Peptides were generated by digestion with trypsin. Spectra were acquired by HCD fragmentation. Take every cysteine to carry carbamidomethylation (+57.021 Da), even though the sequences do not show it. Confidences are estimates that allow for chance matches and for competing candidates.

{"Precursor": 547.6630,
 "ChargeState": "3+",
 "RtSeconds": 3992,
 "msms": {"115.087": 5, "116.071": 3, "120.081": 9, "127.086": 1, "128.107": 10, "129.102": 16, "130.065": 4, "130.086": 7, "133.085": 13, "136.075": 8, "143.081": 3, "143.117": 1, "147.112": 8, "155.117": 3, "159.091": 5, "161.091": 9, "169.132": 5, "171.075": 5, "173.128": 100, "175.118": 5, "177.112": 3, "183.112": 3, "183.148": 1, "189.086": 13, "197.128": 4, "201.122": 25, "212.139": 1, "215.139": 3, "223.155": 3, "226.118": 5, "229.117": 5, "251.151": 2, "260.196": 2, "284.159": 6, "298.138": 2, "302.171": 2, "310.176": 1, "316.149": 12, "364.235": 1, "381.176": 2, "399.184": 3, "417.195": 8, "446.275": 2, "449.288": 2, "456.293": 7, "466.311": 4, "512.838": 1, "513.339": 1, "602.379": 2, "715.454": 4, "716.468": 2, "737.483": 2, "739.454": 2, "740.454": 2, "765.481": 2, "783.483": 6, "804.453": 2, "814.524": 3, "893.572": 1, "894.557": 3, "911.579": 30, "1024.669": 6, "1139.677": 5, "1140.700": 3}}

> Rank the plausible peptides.
TVTSLDLPVLRWLK, confident

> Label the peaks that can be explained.
- 129.102: y1-H2O
- 130.086: y1-NH3
- 147.112: y1
- 159.091: imm W
- 161.091: int. TS-CO
- 169.132: int. PV-CO
- 171.075: int. TS-H2O
- 173.128: a2
- 183.112: b2-H2O
- 189.086: int. TS
- 197.128: int. PV
- 201.122: b2
- 229.117: int. LD
- 260.196: y2
- 284.159: b3-H2O
- 298.138: int. SLD-H2O
- 302.171: b3
- 316.149: int. SLD
- 417.195: int. TSLD
- 446.275: y3
- 456.293: y7^2
- 466.311: int. PVLR
- 512.838: y8^2
- 513.339: y8^2 iso1
- 602.379: y4
- 715.454: y5
- 814.524: y6
- 894.557: y7-NH3
- 911.579: y7
- 1024.669: y8
- 1139.677: y9

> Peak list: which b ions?
b2 and b3.